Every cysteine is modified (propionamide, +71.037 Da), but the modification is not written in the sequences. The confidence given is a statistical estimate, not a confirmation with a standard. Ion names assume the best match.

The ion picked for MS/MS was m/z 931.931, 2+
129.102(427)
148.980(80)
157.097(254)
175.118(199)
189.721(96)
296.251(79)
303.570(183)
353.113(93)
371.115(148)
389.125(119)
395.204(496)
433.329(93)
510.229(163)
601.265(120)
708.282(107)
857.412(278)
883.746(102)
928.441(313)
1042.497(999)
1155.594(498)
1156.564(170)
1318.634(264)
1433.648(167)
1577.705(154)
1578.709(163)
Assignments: y1 +R (175.118); y3 +GY (395.204); y4 +D (510.229); y7 +SFL (857.412); y8 +A (928.441); y9 +N (1042.497); y10 +I (1155.594); y11 +Y (1318.634); y12 +D (1433.648); y14 +GS (1577.705); b2 +GV (157.097); b7 (708.282); a2 (129.102); y14 M+1 (1578.709)
Proposed peptides: {"GVEGSDYINASFLDGYR": "50%", "GVEGSDYINASFIDGYR": "50%"}
These differ only by I and L, which have the same mass.
Measured neutral mass: 1861.847 Da

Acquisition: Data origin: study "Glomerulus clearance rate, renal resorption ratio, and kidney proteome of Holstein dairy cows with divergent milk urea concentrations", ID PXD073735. The sample was prepared from Bos taurus. Recorded for this sample: strain: German Holstein; material: kidney cortex and medulla; medium: total mixed ration, 15% crude protein. The digest was prepared with trypsin. Instrument used: Q Exactive HF.